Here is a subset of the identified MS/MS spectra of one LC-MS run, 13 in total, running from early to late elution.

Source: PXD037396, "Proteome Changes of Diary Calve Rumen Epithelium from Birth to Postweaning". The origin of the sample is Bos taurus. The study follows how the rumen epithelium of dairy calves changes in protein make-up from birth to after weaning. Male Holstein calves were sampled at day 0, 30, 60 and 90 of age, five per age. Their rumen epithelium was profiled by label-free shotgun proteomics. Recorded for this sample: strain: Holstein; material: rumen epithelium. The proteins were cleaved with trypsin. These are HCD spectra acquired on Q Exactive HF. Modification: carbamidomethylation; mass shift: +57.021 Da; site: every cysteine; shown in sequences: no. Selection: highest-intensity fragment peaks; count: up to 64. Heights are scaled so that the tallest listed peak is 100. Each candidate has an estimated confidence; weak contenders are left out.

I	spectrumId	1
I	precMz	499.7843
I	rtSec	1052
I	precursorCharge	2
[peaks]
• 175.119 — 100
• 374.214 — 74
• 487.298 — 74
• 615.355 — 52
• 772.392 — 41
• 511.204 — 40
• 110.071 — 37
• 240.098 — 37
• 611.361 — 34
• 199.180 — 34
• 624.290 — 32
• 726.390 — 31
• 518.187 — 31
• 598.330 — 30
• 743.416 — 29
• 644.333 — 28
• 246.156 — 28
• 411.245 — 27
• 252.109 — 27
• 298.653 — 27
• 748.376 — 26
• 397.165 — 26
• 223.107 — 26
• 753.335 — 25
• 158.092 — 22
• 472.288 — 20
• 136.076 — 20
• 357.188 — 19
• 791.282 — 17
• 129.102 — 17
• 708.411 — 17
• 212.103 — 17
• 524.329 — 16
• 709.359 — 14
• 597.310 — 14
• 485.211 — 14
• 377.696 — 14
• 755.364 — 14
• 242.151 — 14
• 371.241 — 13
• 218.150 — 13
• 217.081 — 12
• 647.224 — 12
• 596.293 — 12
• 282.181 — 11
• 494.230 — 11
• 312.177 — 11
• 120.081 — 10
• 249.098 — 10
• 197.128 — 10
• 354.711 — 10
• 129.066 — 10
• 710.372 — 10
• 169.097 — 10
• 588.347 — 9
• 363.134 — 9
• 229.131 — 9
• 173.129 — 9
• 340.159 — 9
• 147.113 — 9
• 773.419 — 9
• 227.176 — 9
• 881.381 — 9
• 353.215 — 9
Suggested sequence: LLQGDTPVR, 99%
Calculated mass: 997.5556 Da; Stretches of unproven order: G4-D5, P7-V8
Ion assignments: 175.119 = y1 | 772.392 = y7 | 199.180 = a2 | 644.333 = y6 | 158.092 = y1-NH3 | 472.288 = y4 | 377.696 = y7-H2O(2+) | 755.364 = y7-NH3 | 371.241 = y3 | 227.176 = b2

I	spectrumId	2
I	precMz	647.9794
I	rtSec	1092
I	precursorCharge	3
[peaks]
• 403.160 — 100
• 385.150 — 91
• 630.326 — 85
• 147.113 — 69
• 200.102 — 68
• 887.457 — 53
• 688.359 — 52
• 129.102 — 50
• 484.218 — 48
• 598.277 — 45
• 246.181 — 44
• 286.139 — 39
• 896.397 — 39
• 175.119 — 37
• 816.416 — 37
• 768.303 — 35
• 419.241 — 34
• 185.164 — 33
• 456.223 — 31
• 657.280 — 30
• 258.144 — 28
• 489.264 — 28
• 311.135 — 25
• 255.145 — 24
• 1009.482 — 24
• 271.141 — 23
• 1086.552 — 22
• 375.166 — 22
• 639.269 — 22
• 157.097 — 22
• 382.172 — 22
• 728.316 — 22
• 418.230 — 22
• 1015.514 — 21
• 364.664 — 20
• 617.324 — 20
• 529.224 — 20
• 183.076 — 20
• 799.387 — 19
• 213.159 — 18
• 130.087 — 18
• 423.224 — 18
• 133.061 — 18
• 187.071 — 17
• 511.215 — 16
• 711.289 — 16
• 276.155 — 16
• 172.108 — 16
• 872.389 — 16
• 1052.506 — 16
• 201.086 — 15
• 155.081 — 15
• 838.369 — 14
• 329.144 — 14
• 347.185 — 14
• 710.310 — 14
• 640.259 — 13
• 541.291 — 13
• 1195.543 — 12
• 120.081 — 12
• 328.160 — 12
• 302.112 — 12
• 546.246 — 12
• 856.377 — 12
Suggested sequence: QAAEEQAQAQAQAQAAAEK, 99%
Calculated mass: 1940.9188 Da; Stretches of unproven order: Q1-A2
Ion assignments: 147.113 = y1 | 200.102 = b2 | 887.457 = y9 | 688.359 = y7 | 129.102 = y1-H2O | 816.416 = y8 | 657.280 = b6 | 258.144 = y2-H2O | 489.264 = y5 | 311.135 = internal EQA-H2O | 271.141 = b3 | 1086.552 = y11 | 639.269 = b6-H2O | 382.172 = b4-H2O | 728.316 = b7 | 418.230 = y4 | 1015.514 = y10 | 617.324 = y6 | 529.224 = b5 | 183.076 = b2-NH3 | 799.387 = y8-NH3 | 130.087 = y1-NH3 | 511.215 = b5-H2O | 711.289 = b7-NH3 | 276.155 = y2 | 172.108 = a2 | 201.086 = internal AE | 838.369 = b8-H2O | 329.144 = internal EQA | 710.310 = b7-H2O | 640.259 = b6-NH3 | 328.160 = internal QAQ | 856.377 = b8
Looks chimeric with: VGELKDDDFEK/2 at m/z 647.81, with 157.097 = b2 | 286.139 = b3 | 423.224 = y3 | 768.303 = y6 | 896.397 = y7 | 1009.482 = y8 | 1195.543 = y10

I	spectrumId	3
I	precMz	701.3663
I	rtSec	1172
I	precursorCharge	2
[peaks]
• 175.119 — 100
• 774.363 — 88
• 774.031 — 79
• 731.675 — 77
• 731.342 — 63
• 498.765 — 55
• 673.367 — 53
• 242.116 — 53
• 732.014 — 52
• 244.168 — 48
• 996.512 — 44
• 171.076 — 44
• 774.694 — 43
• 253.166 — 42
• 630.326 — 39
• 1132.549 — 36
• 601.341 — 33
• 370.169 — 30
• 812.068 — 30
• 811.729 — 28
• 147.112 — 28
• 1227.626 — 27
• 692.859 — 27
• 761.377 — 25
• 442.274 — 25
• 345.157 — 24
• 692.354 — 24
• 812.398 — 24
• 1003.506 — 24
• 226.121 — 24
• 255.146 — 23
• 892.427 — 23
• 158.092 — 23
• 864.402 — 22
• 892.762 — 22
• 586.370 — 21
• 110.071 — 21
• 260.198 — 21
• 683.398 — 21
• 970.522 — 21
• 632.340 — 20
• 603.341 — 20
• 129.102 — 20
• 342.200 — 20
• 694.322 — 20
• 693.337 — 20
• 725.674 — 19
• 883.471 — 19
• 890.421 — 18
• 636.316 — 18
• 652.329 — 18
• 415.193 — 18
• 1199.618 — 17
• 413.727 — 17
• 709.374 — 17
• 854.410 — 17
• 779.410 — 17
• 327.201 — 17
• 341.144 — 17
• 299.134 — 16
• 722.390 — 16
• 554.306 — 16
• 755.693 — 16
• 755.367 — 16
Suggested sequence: IRELEETVAGER, 99%
Calculated mass: 1400.7260 Da; Stretches of unproven order: I1-R2, T7-V8, A9-E11
Ion assignments: 175.119 = y1 | 253.166 = b2-NH3 | 1132.549 = y10 | 1227.626 = b11 | 692.859 = prec-NH3(2+) | 761.377 = y7 | 1003.506 = y9 | 158.092 = y1-NH3 | 970.522 = b8 | 632.340 = y6 | 890.421 = y8 | 636.316 = y11-NH3(2+) | 415.193 = y4-NH3

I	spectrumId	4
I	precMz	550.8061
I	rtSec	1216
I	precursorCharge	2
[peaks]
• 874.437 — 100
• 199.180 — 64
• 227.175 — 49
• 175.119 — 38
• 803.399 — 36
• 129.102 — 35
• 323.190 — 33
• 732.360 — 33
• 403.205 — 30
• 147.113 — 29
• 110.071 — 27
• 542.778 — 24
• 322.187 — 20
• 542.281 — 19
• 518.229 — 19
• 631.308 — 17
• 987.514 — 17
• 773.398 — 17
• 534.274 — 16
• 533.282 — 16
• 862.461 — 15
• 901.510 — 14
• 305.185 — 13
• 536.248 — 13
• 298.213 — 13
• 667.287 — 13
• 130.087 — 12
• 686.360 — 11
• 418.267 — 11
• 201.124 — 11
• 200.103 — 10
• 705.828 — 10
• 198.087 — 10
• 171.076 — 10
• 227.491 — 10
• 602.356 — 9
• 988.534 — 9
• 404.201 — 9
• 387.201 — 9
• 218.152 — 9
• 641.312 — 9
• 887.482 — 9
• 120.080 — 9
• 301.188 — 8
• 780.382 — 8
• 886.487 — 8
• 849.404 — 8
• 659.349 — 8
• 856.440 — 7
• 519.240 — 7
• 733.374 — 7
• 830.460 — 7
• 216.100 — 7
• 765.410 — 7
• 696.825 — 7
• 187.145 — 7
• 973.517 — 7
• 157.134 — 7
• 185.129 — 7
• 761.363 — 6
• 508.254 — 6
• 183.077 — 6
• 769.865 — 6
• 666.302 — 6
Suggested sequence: ILAATIDNNR, 99%
Calculated mass: 1099.5986 Da; Stretches of unproven order: none
Ion assignments: 874.437 = y8 | 199.180 = a2 | 227.175 = b2 | 175.119 = y1 | 803.399 = y7 | 732.360 = y6 | 403.205 = y3 | 518.229 = y4 | 631.308 = y5 | 987.514 = y9 | 298.213 = b3 | 157.134 = internal LA-CO | 185.129 = internal LA

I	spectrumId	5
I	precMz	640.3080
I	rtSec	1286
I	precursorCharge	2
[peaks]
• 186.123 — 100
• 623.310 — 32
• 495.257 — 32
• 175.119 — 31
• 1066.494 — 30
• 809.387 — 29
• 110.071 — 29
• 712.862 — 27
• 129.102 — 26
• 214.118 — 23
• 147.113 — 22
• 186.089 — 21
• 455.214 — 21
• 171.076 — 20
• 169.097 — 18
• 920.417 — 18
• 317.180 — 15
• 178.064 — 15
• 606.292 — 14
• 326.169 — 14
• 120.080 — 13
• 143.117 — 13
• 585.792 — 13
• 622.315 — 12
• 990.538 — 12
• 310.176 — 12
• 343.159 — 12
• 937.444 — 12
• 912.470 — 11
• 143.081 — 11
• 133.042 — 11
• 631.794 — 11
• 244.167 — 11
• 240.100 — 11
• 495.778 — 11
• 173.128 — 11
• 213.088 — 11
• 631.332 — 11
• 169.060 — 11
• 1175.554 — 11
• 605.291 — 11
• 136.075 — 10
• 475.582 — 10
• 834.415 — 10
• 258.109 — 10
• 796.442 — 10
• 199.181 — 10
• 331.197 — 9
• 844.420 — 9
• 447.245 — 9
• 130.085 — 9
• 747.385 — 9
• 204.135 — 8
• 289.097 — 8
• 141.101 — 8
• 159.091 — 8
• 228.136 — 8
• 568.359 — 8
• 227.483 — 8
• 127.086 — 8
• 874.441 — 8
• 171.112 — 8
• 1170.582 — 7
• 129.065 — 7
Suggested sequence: NVEQWQGQYK, 99%
Calculated mass: 1278.5993 Da; Stretches of unproven order: N1-V2, G7-Q8
Ion assignments: 186.123 = a2 | 623.310 = y5 | 495.257 = y4 | 1066.494 = y8 | 809.387 = y6 | 129.102 = y1-H2O | 214.118 = b2 | 147.113 = y1 | 920.417 = y7-NH3 | 606.292 = y5-NH3 | 310.176 = y2 | 343.159 = b3 | 937.444 = y7 | 631.794 = prec-NH3(2+) | 136.075 = imm Y | 130.085 = y1-NH3 | 159.091 = imm W

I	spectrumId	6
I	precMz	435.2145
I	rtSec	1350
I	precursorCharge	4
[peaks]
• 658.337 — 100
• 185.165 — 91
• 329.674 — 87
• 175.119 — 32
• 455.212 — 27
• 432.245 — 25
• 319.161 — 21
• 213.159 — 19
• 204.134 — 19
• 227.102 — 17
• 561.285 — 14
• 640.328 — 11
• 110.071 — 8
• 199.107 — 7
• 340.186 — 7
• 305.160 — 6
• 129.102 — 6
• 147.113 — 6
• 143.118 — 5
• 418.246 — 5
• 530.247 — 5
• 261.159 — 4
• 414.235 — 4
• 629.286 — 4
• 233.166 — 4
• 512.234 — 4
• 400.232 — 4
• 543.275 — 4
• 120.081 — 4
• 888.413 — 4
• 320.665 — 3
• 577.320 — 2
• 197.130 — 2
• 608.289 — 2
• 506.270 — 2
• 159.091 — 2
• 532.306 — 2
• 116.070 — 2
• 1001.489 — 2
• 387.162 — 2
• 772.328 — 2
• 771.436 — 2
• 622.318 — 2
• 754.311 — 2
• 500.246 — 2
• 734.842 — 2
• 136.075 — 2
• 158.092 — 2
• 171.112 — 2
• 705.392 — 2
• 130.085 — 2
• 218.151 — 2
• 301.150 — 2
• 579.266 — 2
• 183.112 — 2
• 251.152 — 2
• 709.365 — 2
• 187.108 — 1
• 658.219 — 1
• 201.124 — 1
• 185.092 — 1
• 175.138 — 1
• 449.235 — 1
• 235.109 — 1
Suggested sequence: VAVDSQHLFEYHHR, 90%
Calculated mass: 1736.8383 Da; Stretches of unproven order: V1-A2, D4-H7, F9-Y11
Ion assignments: 175.119 = y1 | 110.071 = imm H | 143.118 = a2 | 120.081 = imm F | 888.413 = y6 | 1001.489 = y7 | 734.842 = y11(2+) | 136.075 = imm Y | 158.092 = y1-NH3 | 171.112 = b2 | 449.235 = y3

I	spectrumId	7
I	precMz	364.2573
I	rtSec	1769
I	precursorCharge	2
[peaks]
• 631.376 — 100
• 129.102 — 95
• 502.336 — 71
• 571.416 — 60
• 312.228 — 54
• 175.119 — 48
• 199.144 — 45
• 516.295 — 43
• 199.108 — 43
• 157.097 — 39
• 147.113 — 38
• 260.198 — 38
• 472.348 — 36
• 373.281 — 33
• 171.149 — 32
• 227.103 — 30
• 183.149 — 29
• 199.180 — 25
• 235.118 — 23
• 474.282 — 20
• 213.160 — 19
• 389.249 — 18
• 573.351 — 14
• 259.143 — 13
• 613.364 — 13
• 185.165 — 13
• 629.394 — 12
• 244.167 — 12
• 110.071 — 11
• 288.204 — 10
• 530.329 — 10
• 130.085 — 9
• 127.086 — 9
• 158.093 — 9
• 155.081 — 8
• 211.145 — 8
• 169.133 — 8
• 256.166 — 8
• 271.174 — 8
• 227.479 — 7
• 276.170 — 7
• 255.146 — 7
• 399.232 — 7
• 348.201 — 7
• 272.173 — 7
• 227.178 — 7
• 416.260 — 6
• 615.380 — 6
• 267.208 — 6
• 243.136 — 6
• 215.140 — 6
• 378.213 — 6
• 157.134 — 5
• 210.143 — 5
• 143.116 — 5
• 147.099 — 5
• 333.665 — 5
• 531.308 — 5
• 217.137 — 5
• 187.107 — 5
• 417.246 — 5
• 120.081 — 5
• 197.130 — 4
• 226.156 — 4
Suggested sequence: GVVVLIK, 99%
Calculated mass: 726.5004 Da; Stretches of unproven order: G1-V2
Ion assignments: 129.102 = a2 | 571.416 = y5 | 312.228 = internal VVL | 157.097 = b2 | 147.113 = y1 | 260.198 = y2 | 472.348 = y4 | 373.281 = y3 | 130.085 = y1-NH3 | 256.166 = b3

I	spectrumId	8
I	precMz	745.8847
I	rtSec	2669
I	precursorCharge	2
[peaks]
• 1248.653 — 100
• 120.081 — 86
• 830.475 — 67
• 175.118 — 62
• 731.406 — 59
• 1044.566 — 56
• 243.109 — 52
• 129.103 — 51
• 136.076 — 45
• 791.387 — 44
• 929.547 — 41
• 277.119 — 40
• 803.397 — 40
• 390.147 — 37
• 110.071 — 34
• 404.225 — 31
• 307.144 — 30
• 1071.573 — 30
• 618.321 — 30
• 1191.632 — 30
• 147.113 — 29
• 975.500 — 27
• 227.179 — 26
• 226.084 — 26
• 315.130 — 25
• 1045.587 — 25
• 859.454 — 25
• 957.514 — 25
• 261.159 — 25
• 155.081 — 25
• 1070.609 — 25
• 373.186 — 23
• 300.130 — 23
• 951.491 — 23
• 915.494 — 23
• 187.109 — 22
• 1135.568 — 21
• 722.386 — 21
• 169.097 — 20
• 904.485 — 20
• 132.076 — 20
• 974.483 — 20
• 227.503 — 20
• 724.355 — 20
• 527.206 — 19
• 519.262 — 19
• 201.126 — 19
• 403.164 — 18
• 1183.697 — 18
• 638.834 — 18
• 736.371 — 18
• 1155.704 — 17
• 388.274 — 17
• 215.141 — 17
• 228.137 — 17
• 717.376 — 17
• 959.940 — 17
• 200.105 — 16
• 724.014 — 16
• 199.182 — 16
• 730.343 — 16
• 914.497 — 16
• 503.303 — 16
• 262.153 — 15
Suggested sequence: NQGFDVVLVDTAGR, 99%
Calculated mass: 1489.7525 Da; Stretches of unproven order: N1-Q2, V9-D10, T11-G13
Ion assignments: 1248.653 = y12 | 120.081 = imm F | 830.475 = y8 | 175.118 = y1 | 731.406 = y7 | 1044.566 = y10 | 243.109 = b2 | 929.547 = y9 | 404.225 = y4 | 618.321 = y6 | 1191.632 = y11 | 226.084 = b2-NH3 | 300.130 = b3

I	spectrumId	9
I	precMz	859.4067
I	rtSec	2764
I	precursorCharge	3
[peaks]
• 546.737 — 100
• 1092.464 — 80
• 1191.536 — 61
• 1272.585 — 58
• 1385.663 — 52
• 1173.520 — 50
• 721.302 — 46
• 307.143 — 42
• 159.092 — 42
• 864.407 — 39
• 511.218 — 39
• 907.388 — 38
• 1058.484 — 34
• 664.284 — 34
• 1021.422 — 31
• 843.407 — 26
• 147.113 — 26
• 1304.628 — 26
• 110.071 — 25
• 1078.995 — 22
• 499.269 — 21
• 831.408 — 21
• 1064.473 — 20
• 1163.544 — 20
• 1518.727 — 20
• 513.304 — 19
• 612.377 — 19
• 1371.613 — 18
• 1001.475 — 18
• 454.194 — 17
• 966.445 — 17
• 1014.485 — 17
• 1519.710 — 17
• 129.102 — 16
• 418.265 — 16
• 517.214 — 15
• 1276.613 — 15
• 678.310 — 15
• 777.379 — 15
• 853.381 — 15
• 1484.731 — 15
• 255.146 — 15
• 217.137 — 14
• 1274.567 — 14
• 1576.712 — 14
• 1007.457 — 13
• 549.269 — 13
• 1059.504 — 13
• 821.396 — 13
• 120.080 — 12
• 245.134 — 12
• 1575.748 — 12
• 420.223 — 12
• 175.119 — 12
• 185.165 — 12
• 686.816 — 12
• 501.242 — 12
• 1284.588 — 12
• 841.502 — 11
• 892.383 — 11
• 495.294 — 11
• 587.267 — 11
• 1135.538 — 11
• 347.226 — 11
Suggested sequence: RCEAFGWNAVIVDGHSVEELCK, 99%
Calculated mass: 2575.1948 Da; Stretches of unproven order: R1-A4
Ion assignments: 546.737 = b9(2+) | 1092.464 = b9 | 1191.536 = b10 | 1272.585 = y11 | 1385.663 = y12 | 1173.520 = y10 | 721.302 = b6 | 307.143 = y2 | 159.092 = imm W | 864.407 = y7 | 511.218 = b8(2+) | 907.388 = b7 | 1058.484 = y9 | 664.284 = b5 | 1021.422 = b8 | 147.113 = y1 | 1304.628 = b11 | 110.071 = imm H | 1078.995 = b19(2+) | 1064.473 = a9 | 1163.544 = a10 | 1518.727 = b13 | 1001.475 = y8 | 454.194 = b7(2+) | 1014.485 = b18(2+) | 129.102 = y1-H2O | 517.214 = b4 | 678.310 = y5 | 777.379 = y6 | 1484.731 = y13 | 549.269 = y4 | 120.080 = imm F | 1575.748 = b14 | 420.223 = y3 | 501.242 = y8(2+) | 587.267 = y10(2+) | 1135.538 = b20(2+)

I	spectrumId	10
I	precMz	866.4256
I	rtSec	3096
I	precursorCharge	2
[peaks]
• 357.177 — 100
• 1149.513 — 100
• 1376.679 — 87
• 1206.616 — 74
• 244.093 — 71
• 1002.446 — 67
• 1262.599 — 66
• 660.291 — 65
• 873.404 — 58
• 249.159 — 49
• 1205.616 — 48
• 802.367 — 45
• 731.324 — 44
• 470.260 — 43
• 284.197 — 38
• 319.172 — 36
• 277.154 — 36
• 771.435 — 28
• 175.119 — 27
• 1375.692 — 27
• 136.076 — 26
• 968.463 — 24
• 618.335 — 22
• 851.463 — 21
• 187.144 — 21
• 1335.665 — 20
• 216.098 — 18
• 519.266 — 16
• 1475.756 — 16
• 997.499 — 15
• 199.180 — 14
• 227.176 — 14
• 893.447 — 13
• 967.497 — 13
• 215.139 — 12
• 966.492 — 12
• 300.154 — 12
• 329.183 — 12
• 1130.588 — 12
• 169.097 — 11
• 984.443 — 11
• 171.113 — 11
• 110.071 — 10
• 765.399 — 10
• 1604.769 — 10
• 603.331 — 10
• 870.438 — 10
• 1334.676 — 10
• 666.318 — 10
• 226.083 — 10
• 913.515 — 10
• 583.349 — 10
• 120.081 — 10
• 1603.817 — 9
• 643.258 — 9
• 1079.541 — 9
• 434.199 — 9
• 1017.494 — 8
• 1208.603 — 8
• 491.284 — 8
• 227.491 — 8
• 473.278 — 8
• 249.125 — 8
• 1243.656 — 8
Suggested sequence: NELLLFEAAAPEDSGR, 99%
Calculated mass: 1730.8475 Da; Stretches of unproven order: N1-E2, P11-E12, S14-G15
Ion assignments: 357.177 = b3 | 1149.513 = y11 | 244.093 = b2 | 1002.446 = y10 | 1262.599 = y12 | 660.291 = y6 | 873.404 = y9 | 802.367 = y8 | 731.324 = y7 | 470.260 = b4 | 319.172 = y3 | 175.119 = y1 | 1375.692 = y13 | 216.098 = a2 | 199.180 = internal LL-CO | 227.176 = internal LL | 329.183 = a3 | 169.097 = internal AP | 984.443 = y10-H2O | 226.083 = b2-H2O | 583.349 = b5 | 120.081 = imm F | 434.199 = y4
Looks chimeric with: IYITLPGVHQVPAESVQVNFTER/3 at m/z 866.46, with 277.154 = b2 | 491.284 = b4 | 666.318 = y5 | 893.447 = y7 | 1079.541 = y9 | 1376.679 = y12 | 1475.756 = y13

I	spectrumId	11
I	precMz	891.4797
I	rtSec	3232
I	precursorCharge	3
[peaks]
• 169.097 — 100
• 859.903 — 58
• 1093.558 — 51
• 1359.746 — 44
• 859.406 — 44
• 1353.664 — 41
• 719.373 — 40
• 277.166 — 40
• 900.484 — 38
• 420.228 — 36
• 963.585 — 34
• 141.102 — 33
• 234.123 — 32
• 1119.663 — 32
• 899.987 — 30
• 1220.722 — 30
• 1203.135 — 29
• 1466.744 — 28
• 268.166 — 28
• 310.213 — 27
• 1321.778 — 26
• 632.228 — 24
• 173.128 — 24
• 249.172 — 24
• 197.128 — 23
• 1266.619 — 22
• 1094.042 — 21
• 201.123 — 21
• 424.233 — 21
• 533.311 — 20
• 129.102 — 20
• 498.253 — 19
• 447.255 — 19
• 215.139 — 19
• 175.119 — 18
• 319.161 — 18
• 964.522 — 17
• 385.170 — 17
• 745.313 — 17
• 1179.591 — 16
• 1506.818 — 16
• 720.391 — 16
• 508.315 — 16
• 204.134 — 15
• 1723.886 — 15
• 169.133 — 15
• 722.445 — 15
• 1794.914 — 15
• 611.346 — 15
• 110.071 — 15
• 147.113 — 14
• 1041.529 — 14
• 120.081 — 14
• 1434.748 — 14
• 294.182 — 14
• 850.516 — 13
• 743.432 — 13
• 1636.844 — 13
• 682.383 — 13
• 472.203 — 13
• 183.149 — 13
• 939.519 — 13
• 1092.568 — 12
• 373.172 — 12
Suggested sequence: APVPASELLASGILSSSQFEQLKDGK, 99%
Calculated mass: 2671.4069 Da; Stretches of unproven order: A1-P2, P4-L9, G12-I13, Q18-L22
Ion assignments: 169.097 = b2 | 1353.664 = y12 | 141.102 = a2 | 1203.135 = y23(2+) | 1466.744 = y13 | 268.166 = b3 | 1266.619 = y11 | 129.102 = y1-H2O | 498.253 = internal PASEL | 447.255 = y4 | 319.161 = y3 | 385.170 = internal PASE | 1179.591 = y10 | 204.134 = y2 | 1723.886 = y16 | 1794.914 = y17 | 147.113 = y1 | 120.081 = imm F | 294.182 = internal PVP | 1636.844 = y15 | 1092.568 = y9

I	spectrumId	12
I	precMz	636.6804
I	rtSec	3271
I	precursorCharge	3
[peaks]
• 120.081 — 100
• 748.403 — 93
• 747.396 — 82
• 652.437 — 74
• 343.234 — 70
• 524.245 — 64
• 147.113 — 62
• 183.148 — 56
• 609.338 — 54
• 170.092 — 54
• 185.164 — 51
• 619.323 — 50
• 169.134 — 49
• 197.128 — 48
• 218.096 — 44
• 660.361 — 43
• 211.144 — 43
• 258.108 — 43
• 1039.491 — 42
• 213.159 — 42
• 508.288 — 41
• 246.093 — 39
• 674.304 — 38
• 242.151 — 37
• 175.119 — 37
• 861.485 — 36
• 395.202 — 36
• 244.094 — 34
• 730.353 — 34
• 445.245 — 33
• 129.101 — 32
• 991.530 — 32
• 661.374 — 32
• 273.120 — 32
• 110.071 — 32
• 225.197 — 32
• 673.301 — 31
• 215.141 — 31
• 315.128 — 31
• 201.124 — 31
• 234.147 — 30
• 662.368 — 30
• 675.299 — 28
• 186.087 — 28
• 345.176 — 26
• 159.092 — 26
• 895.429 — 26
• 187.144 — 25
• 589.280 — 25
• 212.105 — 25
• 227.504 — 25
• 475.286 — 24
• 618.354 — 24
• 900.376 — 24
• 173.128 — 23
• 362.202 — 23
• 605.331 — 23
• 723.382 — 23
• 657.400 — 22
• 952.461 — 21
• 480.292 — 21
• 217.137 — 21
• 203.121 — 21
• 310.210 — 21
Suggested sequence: VILPSFLVSGGDGFQMIK, 90%
Calculated mass: 1907.0227 Da; Stretches of unproven order: V1-I2, L3-F6, L7-V8, G11-D12, G13-I17
Ion assignments: 120.081 = imm F | 147.113 = y1 | 185.164 = a2 | 1039.491 = y10 | 213.159 = b2 | 129.101 = y1-H2O | 895.429 = y8 | 362.202 = y6(2+) | 723.382 = y6 | 657.400 = b6 | 952.461 = y9

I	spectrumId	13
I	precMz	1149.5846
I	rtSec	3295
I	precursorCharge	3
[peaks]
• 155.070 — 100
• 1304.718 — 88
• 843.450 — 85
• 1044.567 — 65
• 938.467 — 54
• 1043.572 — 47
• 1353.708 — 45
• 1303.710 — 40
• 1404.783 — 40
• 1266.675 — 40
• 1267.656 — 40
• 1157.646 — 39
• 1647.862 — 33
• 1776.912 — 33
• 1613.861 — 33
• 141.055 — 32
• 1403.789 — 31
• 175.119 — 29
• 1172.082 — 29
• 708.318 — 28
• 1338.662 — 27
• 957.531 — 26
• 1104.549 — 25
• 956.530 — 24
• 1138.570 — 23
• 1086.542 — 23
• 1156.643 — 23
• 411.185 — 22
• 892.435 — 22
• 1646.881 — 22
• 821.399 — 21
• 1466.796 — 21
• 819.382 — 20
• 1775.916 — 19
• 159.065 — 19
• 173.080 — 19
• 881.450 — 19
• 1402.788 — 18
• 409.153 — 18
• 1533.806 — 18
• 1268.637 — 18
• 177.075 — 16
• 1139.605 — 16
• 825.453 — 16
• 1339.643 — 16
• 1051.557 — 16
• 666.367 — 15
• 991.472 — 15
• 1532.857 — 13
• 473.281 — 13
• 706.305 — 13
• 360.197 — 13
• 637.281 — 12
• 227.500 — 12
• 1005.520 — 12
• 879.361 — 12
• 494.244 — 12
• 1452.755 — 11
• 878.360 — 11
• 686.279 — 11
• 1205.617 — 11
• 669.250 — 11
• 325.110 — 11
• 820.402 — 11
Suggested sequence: LTAPAVCFMIPPTDPEALALAESLGSQYQSLR, 90%
Calculated mass: 3445.7262 Da; Stretches of unproven order: L1-M9, P11-L20, A21-E22, S26-Q27, Y28-L31
Ion assignments: 938.467 = y8 | 175.119 = y1 | 1172.082 = y22(2+) | 1338.662 = y12 | 1104.549 = b10 | 1138.570 = y10 | 1086.542 = b10-H2O | 881.450 = y7 | 1051.557 = y9 | 666.367 = y5 | 991.472 = b9
Looks chimeric with: NNNDNIFLSPLSISTAFAMTK/2 at m/z 1149.58, with 1266.675 = y12 | 1353.708 = y13 | 1466.796 = y14 | 1613.861 = y15